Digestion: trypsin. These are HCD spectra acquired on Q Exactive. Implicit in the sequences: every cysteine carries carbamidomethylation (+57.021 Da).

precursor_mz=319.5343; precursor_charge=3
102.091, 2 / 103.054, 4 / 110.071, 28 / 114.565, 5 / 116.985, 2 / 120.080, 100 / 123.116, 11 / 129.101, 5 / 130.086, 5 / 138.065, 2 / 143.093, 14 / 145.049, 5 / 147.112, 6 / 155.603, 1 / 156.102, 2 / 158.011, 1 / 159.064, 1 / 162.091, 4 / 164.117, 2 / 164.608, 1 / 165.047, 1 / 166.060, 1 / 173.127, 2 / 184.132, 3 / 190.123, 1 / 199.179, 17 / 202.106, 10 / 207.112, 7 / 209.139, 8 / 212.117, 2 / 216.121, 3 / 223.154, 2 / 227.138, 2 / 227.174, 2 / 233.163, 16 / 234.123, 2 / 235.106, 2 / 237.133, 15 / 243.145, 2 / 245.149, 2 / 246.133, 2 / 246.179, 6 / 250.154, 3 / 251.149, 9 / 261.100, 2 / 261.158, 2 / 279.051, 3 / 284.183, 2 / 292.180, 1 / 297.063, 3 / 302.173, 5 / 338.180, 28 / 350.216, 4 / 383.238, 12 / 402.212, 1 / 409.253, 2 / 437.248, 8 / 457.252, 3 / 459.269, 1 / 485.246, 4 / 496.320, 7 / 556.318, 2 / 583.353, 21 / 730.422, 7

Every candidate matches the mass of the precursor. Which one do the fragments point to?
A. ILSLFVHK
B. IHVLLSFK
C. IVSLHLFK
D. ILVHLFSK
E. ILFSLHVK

Answer: E

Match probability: 0.99
Peak identities:
| m/z | ion |
|---|---|
| 110.07 | immonium H |
| 120.08 | immonium F |
| 129.10 | y1-H2O |
| 130.09 | y1-NH3 |
| 147.11 | y1 |
| 199.18 | a2 |
| 207.11 | int FS-CO |
| 209.14 | int HV-CO |
| 223.15 | int LH-CO |
| 227.17 | b2 |
| 233.16 | int LF-CO |
| 235.11 | int FS |
| 237.13 | int HV |
| 246.18 | y2 |
| 251.15 | int LH |
| 261.16 | int LF |
| 292.18 | y5^2+ |
| 338.18 | int SLH |
| 350.22 | int LHV |
| 383.24 | y3 |
| 437.25 | int SLHV |
| 485.25 | int FSLH |
| 496.32 | y4 |
| 583.35 | y5 |
| 730.42 | y6 |